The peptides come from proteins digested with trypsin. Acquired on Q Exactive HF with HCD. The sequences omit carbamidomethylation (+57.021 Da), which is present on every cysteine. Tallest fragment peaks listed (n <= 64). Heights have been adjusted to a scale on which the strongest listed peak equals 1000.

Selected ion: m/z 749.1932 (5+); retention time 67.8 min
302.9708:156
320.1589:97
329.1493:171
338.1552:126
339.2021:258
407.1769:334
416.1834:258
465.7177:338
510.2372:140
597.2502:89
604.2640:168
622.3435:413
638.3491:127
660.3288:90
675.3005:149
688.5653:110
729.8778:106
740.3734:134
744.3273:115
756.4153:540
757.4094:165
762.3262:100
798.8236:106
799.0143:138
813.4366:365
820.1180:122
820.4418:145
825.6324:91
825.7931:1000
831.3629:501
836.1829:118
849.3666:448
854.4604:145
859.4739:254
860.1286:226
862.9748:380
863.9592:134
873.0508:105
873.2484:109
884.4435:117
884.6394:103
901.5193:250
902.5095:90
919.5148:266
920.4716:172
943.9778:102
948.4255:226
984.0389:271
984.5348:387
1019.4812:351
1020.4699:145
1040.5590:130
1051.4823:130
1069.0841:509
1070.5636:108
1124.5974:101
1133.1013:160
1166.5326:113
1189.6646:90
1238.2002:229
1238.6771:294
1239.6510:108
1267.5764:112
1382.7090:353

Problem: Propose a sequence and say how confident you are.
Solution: DRSSGTASSVAFTPLQGLEIVNPQAAEKKVAEANQK, 0.99

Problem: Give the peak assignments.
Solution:
m/z 825.7931: y23+++
m/z 756.4153: y14++
m/z 1069.0841: y20++
m/z 831.3629: b9-H2O
m/z 849.3666: b9
m/z 984.5348: y18++ isotope
m/z 862.9748: y16++
m/z 813.4366: y15++
m/z 1019.4812: b11
m/z 465.7177: b10-H2O++
m/z 984.0389: y18++
m/z 919.5148: y17++
m/z 339.2021: y9+++
m/z 416.1834: b9-H2O++
m/z 859.4739: y24+++
m/z 1238.2002: y23++
m/z 948.4255: b10
m/z 329.1493: b7-H2O++
m/z 604.2640: b6
m/z 1133.1013: y21++
m/z 675.3005: b7
m/z 854.4604: y16-NH3++
m/z 510.2372: b11++
m/z 1040.5590: y19++
m/z 638.3491: int. PLQGLE
m/z 338.1552: b7++
m/z 744.3273: b8-H2O
m/z 1166.5326: b12
m/z 1267.5764: b13
m/z 943.9778: b19-H2O++
m/z 1124.5974: y21-NH3++
m/z 762.3262: b8
m/z 320.1589: int. AFT
m/z 660.3288: y6
m/z 1189.6646: y22++

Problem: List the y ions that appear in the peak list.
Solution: y6, y9, y14, y15, y16, y17, y18, y19, y20, y21, y22, y23 and y24.